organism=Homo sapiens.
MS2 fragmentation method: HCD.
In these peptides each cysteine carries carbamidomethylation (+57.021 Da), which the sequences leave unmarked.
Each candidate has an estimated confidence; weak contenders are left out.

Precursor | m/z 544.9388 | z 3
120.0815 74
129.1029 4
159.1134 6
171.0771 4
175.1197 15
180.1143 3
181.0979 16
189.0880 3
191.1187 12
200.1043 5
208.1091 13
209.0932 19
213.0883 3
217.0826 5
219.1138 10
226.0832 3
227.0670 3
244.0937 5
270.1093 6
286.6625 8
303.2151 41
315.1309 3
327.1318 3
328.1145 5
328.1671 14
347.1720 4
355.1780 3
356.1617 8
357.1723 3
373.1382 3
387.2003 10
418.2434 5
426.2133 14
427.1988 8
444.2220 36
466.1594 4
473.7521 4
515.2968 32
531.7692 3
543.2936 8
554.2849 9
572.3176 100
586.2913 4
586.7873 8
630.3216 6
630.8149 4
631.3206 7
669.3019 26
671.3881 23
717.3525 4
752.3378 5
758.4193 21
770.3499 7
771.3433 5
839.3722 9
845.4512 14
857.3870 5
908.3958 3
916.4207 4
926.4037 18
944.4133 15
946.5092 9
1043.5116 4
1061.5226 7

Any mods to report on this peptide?
No, none.

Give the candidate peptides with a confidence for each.
QPFAQDTSSVGPDRK
Est. probability: 99%

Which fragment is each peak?
572.3176  y5+
120.0815  imm. F
303.2151  y2+
444.2220  b4+
515.2968  y4+
669.3019  b6-H2O+
671.3881  y6+
758.4193  y7+
209.0932  b2-NH3+
944.4133  b9-H2O+
426.2133  b4-H2O+
845.4512  y8+
208.1091  b2-H2O+
191.1187  internal-FA-CO
219.1138  internal-FA
946.5092  y9+
427.1988  b4-NH3+
356.1617  b3-NH3+
286.6625  y5++
586.7873  y11-NH3++
770.3499  b7-H2O+
1061.5226  y10+
270.1093  internal-GPD
418.2434  y3+
857.3870  b8-H2O+
244.0937  internal-QD
200.1043  internal-AQ
217.0826  internal-DT
586.2913  y11-H2O++
630.8149  y12++
129.1029  y1-H2O+
347.1720  internal-FAQ
171.0771  internal-TS-H2O
473.7521  y9++
1043.5116  y10-H2O+
189.0880  internal-TS
315.1309  internal-AQD
355.1780  b3-H2O+
213.0883  internal-PD

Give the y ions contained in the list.
y2, y3, y4, y5, y6, y7, y8, y9, y10 and y12.

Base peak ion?
The m/z 572.3176 peak is y5+, meaning the last 5 residues (GPDRK), charge 1+.